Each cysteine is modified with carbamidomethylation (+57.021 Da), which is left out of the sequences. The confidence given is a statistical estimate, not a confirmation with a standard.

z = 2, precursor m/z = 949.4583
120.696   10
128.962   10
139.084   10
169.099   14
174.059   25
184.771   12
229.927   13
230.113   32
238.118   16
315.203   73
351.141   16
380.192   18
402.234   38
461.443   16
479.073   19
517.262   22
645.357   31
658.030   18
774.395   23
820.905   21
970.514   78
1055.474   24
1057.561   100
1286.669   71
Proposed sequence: AADGPAETQSPVEKDSPAK (very strong)
Mods: none
Molecular formula: C79H128N22O32
Calculated monoisotopic mass: 1896.9065 Da
Mass error: -2.3 ppm
Neutral mass: 1896.902 Da
Fragment ions: 1057.561 y10 | 970.514 y9 | 315.203 y3 | 1286.669 y12 | 402.234 y4 | 230.113 a3 | 645.357 y6 | 774.395 y7 | 517.262 y5 | 820.905 y16++ | 169.099 PA internal

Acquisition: The sample was obtained from Homo sapiens. Dissociation method: HCD.